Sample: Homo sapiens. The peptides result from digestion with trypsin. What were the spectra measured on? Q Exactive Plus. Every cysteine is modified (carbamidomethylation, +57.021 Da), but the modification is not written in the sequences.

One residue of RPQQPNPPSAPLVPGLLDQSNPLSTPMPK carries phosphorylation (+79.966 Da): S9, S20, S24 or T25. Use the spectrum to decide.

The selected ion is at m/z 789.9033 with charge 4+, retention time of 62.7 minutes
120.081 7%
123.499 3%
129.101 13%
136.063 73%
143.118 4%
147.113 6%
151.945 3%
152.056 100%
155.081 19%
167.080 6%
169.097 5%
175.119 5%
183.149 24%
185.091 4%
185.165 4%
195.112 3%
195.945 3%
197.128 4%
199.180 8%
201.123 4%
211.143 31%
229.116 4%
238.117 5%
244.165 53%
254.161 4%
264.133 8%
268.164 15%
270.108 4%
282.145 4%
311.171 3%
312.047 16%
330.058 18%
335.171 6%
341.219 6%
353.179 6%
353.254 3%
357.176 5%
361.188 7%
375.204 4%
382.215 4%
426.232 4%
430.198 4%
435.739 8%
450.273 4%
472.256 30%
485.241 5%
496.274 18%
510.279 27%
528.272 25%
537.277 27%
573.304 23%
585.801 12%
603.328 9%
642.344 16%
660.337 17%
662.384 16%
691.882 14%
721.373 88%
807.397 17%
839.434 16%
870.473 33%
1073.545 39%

The residue carrying it is S20: RPQQPNPPSAPLVPGLLDQS[+79.9663]NPLSTPMPK. A modification at S20 accounts for y_8^2+ at 435.739, y_6 at 660.337 and y_8 at 870.473, whereas one at S24 does not. y_5 at 573.304, y_6 at 660.337 and y_8 at 870.473 can be explained by S20 but not by T25. Agreement with b_10^2+ at 537.277, b_12^2+ at 642.344 and b_10 at 1073.545 is found for S20 but not for S9.

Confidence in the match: 99%
Labelled peaks: y_1-H2O at 129.101 | y_1 at 147.113 | int PG at 155.081 | int PS-H2O at 167.080 | int AP at 169.097 | int PL-CO at 183.149 | int PS at 185.091 | int PP at 195.112 | int VP at 197.128 | int LS at 201.123 | int PL at 211.143 | int LD at 229.116 | y_2 at 244.165 | b_2 at 254.161 | int PPS-H2O at 264.133 | int PGL at 268.164 | int PPS at 282.145 | int PPSA at 353.179 | int LDQ at 357.176 | b_6^2+ at 361.188 | y_3 at 375.204 | b_3 at 382.215 | y_8^2+ at 435.739 | y_4 at 472.256 | int PGLLD at 496.274 | b_4 at 510.279 | b_10-H2O^2+ at 528.272 | b_10^2+ at 537.277 | y_5 at 573.304 | b_11^2+ at 585.801 | b_12^2+ at 642.344 | y_6 at 660.337 | b_13^2+ at 691.882 | b_6 at 721.373 | y_8 at 870.473 | b_10 at 1073.545